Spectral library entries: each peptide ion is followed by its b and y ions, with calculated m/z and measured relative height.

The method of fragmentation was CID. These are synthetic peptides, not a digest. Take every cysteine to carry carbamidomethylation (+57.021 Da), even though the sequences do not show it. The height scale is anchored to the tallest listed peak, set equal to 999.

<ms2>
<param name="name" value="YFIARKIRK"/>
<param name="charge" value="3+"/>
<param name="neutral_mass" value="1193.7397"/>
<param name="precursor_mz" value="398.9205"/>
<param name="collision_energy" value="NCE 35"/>
<mz>442.811 386.269 544.393 446.774 651.361 779.456 892.540 390.232 208.653 700.494 152.111</mz>
<ab>999 291 29 15 4 3 2 1 1 1 1</ab>
<annotation>"y7^2" "y6^2" "y4" "b7^2" "b5" "b6" "b7" "b6^2" "y3^2" "y5" "y2^2"</annotation>
</ms2>

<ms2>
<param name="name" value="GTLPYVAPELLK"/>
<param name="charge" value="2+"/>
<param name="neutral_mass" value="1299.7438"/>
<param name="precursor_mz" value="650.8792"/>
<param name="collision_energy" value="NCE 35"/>
<mz>515.303 1029.598 571.845 670.413 599.376 631.345 769.482 702.382 622.368 932.545 532.277 272.160 1154.646 369.213 1041.562 373.281 928.477 260.197 1142.682 466.776 502.324 799.435</mz>
<ab>999 174 139 105 77 65 42 34 21 20 13 7 6 5 4 3 2 2 2 1 1 1</ab>
<annotation>"y9^2" "y9" "y10^2" "y6" "y5" "b6" "y7" "b7" "y11^2" "y8" "b5" "b3" "b11" "b4" "b10" "y3" "b9" "y2" "y10" "y8^2" "y4" "b8"</annotation>
</ms2>

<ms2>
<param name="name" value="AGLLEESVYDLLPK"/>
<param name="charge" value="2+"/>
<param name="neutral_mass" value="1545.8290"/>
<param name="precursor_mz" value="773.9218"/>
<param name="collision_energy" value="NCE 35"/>
<mz>748.424 1303.678 934.524 1063.567 1192.610 585.361 1190.594 244.166 357.250 847.492 613.319 1305.694 799.420 1077.510 962.483 470.334 484.277 653.350 700.351 355.234 709.893 242.150 738.403 1400.731 532.287 424.250 1418.778</mz>
<ab>999 790 761 729 695 454 449 355 331 330 203 176 160 146 146 144 114 114 113 75 64 62 20 17 6 6 6</ab>
<annotation>"y6" "b12" "y8" "y9" "y10" "y5" "b11" "y2" "y3" "y7" "b6" "y11" "b8" "b10" "b9" "y4" "b5" "y11^2" "b7" "b4" "y12^2" "b3" "y13^2" "b13" "y9^2" "y7^2" "y12"</annotation>
</ms2>

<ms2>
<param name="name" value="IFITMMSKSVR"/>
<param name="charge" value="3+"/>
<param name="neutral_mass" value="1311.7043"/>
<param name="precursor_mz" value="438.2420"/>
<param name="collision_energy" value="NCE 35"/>
<mz>600.317 261.160 470.241 419.717 526.783 374.244 476.753 361.219 606.332 354.197 576.346 475.292 569.804 175.119 707.387 838.427 489.314 245.161 274.187 520.269 939.475 737.372 181.113 1052.559 824.404 952.499 1039.531</mz>
<ab>999 460 266 172 83 40 36 30 20 18 18 15 13 12 10 8 6 5 3 3 3 2 2 1 1 1 1</ab>
<annotation>"y10^2" "b2" "y8^2" "y7^2" "y9^2" "b3" "b8^2" "y3" "b5" "y6^2" "y5" "b4" "b10^2" "y1" "y6" "y7" "y4" "y4^2" "y2" "b9^2" "y8" "b6" "y3^2" "y9" "b7" "b8" "b9"</annotation>
</ms2>

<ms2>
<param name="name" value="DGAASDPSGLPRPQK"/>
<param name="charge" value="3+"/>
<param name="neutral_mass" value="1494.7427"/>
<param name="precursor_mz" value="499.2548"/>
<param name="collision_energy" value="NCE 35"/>
<mz>591.317 626.836 490.288 244.093 547.801 662.354 315.130 173.056 441.761 517.189 675.326 402.162 625.378 372.224 313.193 611.297 528.325 738.462 147.113 690.865 614.242 701.274 398.245 882.516 758.295 264.666 795.484 275.171 979.568 871.379 968.432</mz>
<ab>999 741 390 235 225 185 157 81 75 35 31 30 19 14 13 10 9 9 8 8 7 6 6 3 2 2 2 2 1 1 1</ab>
<annotation>"y11^2" "y12^2" "y9^2" "b3" "y10^2" "y13^2" "b4" "b2" "y8^2" "b6" "b14^2" "b5" "y5" "y3" "y5^2" "b13^2" "y4" "y6" "y1" "y14^2" "b7" "b8" "y7^2" "y8" "b9" "y4^2" "y7" "y2" "y9" "b10" "b11"</annotation>
</ms2>

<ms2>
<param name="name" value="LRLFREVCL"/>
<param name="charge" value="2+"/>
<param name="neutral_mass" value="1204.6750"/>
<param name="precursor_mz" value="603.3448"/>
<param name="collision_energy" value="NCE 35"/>
<mz>546.803 936.497 408.248 537.797 457.782 823.413 343.727 292.133 270.192 530.345 676.345 686.446 391.201 520.244 383.277 914.557 815.489 412.210 1092.598 468.752 1074.588 338.676</mz>
<ab>999 94 79 63 47 43 34 32 25 14 12 9 5 4 4 2 1 1 1 1 1 1</ab>
<annotation>"y8^2" "y7" "b6^2" "b8^2" "b7^2" "y6" "b5^2" "y2" "b2" "b4" "y5" "b5" "y3" "y4" "b3" "b7" "b6" "y6^2" "y8" "y7^2" "b8" "y5^2"</annotation>
</ms2>

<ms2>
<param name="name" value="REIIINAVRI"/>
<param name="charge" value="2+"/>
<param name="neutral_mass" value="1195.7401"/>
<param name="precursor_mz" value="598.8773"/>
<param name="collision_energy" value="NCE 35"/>
<mz>533.330 909.552 810.483 1040.646 911.604 625.403 739.446 798.520 512.319 405.745 685.436 399.235 286.151 572.352 370.227 458.309 288.203 455.279 313.205 343.221 520.827 456.305 387.271 1065.653</mz>
<ab>999 495 426 411 357 256 250 244 234 199 196 173 152 151 96 51 46 36 30 30 30 20 18 14</ab>
<annotation>"b9^2" "b8" "b7" "y9" "y8" "b5" "b6" "y7" "b4" "b7^2" "y6" "b3" "b2" "y5" "b6^2" "y4" "y2" "b8^2" "b5^2" "y6^2" "y9^2" "y8^2" "y3" "b9"</annotation>
</ms2>

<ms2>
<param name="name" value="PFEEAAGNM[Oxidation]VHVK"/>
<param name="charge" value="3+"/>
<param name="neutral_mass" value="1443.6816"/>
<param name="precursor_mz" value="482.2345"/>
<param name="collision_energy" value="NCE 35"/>
<mz>600.788 674.322 600.261 574.251 400.708 383.240 246.181 649.795 436.226 800.408 374.171 245.128 471.745 645.288 503.214 629.344 372.197 536.266 816.352 743.387 702.309 147.113 315.176 871.445 963.388 1062.456 241.658 942.483 1071.525 192.124 482.309</mz>
<ab>999 711 431 393 390 364 280 274 254 253 250 245 235 218 168 155 152 144 95 88 87 78 65 50 41 35 23 21 15 12 2</ab>
<annotation>"y11^2" "y12^2" "b11^2" "b5" "y7^2" "y3" "y2" "b12^2" "y8^2" "y7" "b3" "b2" "y9^2" "b6" "b4" "y5" "y6^2" "y10^2" "b8" "y6" "b7" "y1" "y5^2" "y8" "b9" "b10" "y4^2" "y9" "y10" "y3^2" "y4"</annotation>
</ms2>

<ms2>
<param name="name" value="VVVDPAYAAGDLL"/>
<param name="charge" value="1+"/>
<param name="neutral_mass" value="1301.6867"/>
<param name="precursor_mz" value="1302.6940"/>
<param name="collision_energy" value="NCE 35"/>
<mz>1171.599 1058.515 890.462 815.430 886.467 744.393 1005.489 943.488 722.372 1104.557 559.309 581.329 793.409 488.271 417.234 510.292 1203.626 413.239</mz>
<ab>999 324 247 216 201 130 100 79 59 51 18 16 6 4 3 3 2 1</ab>
<annotation>"b12" "b11" "y9" "b8" "b9" "b7" "y10" "b10" "y7" "y11" "y6" "b6" "y8" "y5" "y4" "b5" "y12" "b4"</annotation>
</ms2>

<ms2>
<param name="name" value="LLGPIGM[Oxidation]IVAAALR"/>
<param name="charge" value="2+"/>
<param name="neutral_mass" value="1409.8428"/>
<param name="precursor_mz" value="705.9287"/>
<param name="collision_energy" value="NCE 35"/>
<mz>592.845 564.334 917.524 649.387 600.383 501.314 1184.682 713.467 430.277 494.334 910.543 860.502 359.240 811.475 1052.617 1127.661 551.355 1030.608 459.266 981.580 430.755 227.175 1236.738 288.203 381.250 1123.654 284.197 698.391</mz>
<ab>999 280 198 164 90 86 62 61 60 52 46 38 35 31 29 27 25 20 19 19 16 16 14 14 12 11 6 3</ab>
<annotation>"y12^2" "y11^2" "y9" "y13^2" "y6" "y5" "y12" "y7" "y4" "b5" "b9" "y8" "y3" "b8" "b11" "y11" "b6" "y10" "y9^2" "b10" "y8^2" "b2" "b13" "y2" "b4" "b12" "b3" "b7"</annotation>
</ms2>